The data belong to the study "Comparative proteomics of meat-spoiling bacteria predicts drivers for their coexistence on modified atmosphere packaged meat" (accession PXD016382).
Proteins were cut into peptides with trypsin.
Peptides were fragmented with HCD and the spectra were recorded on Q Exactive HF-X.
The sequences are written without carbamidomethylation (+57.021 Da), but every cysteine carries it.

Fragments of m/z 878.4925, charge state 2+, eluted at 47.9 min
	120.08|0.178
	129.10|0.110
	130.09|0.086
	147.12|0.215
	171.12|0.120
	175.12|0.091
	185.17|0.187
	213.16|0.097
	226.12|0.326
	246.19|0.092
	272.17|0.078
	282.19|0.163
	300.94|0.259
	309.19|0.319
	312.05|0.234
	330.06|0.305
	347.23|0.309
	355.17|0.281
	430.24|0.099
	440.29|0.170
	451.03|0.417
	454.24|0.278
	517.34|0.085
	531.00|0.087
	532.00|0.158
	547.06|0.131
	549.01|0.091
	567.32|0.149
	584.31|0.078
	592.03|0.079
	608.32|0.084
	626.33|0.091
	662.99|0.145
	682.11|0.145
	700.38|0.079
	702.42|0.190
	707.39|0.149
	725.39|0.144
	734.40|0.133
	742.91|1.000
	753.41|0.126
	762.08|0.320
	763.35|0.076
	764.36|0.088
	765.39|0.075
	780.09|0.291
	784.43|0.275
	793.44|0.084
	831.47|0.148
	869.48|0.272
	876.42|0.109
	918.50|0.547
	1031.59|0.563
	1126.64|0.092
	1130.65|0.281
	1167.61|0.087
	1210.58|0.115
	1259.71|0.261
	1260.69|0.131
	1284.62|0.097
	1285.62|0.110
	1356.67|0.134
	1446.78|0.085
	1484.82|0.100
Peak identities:
- y1, 147.12
- y2, 246.19
- y3, 347.23
- y5, 517.34
- y7, 702.42
- y8, 831.47
- y9, 918.50
- y10, 1031.59
- y11, 1130.65
- y12, 1259.71
- y14, 1484.82
- y14(2+), 742.91
- y15(2+), 793.44
- b2, 171.12
- b3, 272.17
- b6, 626.33
- b7, 725.39
- y1-H2O, 129.10
- y1-NH3, 130.09
- y14-NH3(2+), 734.40
- y15-H2O(2+), 784.43
- b6-H2O, 608.32
- b7-H2O, 707.39
- precursor-H2O(2+), 869.48
- int VL-CO, 185.17
- int VL, 213.16
- int PQ, 226.12
- int PQE, 355.17
- int PQEV, 454.24
- int PQEVL, 567.32
Candidates, best first:
1. IGTPQEVLSEGQAVTVK, 99%
Formula: C76H130N20O27; Theoretical neutral mass: 1754.9414 Da; Explained intensity: 57%; Species: Brochothrix thermosphacta; Observed mass: 1754.970 Da; Order not fixed by the main ion series: I1-G2, P4-Q5, G11-Q12, A13-V14